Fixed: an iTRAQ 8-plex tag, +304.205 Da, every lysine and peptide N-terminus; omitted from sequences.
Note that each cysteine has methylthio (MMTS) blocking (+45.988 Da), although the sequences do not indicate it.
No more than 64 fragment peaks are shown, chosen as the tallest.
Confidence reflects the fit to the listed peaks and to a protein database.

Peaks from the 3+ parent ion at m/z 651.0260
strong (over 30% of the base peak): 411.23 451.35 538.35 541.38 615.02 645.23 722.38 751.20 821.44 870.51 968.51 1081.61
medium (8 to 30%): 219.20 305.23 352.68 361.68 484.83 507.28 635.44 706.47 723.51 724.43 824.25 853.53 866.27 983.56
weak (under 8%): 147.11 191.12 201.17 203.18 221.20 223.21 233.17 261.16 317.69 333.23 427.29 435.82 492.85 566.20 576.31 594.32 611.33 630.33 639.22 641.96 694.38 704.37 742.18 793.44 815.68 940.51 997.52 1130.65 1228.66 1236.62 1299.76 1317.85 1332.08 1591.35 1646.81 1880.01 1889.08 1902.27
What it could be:
  SDSQVFLFANSK (prob. 99%)
Mods: only the fixed ones; Molecular formula: C74[13C]14H139N21[15N]2O26; Share of listed intensity explained: 79%; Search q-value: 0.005; Neutral mass: 1950.056 Da; Order not fixed by the main ion series: S1-D2
Peak assignments: 451.35 = y1 +K, 538.35 = y2 +S, 870.51 = y5 +FAN, 435.82 = y5(2+), 983.56 = y6 +L, 1130.65 = y7 +F, 507.28 = b2 +SD, 594.32 = b3 +S, 722.38 = b4 +Q, 361.68 = b4(2+), 821.44 = b5 +V, 411.23 = b5(2+), 968.51 = b6 +F, 484.83 = b6(2+), 1081.61 = b7 +L, 541.38 = b7(2+), 1228.66 = b8 +F, 615.02 = b8(2+), 1299.76 = b9 +A, 751.20 = b11(2+) +NS, 635.44 = y3-NH3, 706.47 = y4-NH3, 853.53 = y5-NH3, 576.31 = b3-H2O, 704.37 = b4-H2O, 694.38 = a4, 793.44 = a5, 645.23 = prec-H2O(3+)

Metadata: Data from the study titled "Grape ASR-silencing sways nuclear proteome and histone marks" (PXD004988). The sample was taken from Vitis vinifera. Sample conditions: strain: 41B embryogenic cell line; material: nuclei of embryogenic suspension cells; medium: half-strength MS medium with glycerol, maltose and naphthoxyacetic acid; extract: NaCl fraction (nucleosolic proteins); itraq mix: wild type (4 channels) and VvMSA-RNAi (4 channels). The digest was prepared with trypsin. Measured on LTQ Orbitrap Velos. Low-resolution MS/MS; allow 0.5 m/z on fragment masses.